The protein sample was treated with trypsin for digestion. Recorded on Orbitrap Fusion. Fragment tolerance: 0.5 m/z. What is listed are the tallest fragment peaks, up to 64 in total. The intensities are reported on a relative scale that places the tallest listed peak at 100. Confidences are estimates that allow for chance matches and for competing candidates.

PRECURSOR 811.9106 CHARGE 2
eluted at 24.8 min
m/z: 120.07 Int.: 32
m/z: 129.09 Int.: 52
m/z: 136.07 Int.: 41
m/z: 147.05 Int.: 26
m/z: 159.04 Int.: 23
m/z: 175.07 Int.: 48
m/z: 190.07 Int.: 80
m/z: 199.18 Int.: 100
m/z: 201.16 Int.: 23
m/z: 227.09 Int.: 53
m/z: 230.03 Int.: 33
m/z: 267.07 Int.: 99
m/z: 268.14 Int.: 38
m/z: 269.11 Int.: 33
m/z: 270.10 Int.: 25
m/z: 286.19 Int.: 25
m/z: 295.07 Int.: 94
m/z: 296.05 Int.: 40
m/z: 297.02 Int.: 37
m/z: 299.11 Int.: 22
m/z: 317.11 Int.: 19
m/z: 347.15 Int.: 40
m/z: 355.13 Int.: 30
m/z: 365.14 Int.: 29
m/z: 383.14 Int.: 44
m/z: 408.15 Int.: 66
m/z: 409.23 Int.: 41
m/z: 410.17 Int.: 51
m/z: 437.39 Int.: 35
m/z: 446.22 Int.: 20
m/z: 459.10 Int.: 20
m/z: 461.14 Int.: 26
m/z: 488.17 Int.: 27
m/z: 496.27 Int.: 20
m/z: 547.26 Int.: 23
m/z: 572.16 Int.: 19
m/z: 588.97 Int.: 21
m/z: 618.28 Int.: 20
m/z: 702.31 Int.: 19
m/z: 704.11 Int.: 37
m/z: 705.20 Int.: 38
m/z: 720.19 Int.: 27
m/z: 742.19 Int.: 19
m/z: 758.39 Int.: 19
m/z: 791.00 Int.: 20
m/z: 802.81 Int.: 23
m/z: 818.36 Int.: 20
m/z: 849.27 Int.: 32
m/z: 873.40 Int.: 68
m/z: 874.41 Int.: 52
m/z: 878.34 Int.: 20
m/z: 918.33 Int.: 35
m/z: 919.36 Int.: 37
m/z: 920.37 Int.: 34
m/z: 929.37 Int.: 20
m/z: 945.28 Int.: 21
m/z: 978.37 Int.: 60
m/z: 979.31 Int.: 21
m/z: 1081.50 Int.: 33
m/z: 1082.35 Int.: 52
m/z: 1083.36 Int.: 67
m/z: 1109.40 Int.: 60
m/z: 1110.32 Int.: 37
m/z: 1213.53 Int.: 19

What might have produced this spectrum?
LISSIMEEC(cam)GGVSIK
Certainty: high

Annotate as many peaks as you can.
y1-H2O	129.09
y1	147.05
a2	199.18
b2	227.09
a3	286.19
y3	347.15
b4-H2O	383.14
y4	446.22
b5-H2O	496.27
y7-H2O	702.31
y7	720.19
p-H2O++	802.81
y8	849.27
y9	978.37
y9 iso1	979.31
y10	1109.40
y10 iso1	1110.32

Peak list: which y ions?
y1, y3, y4, y7, y8, y9 and y10.

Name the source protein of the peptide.
Drosophila dodeca-satellite protein 1 (Dp1, Q9U982, Drosophila melanogaster), residues 690 to 704.

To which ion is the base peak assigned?
The ion a2 accounts for m/z 199.18: the first 2 residues (LI), charge 1+, minus CO.

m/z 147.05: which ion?
Ion y1 is the peak at m/z 147.05: the last residue (K), charge 1+.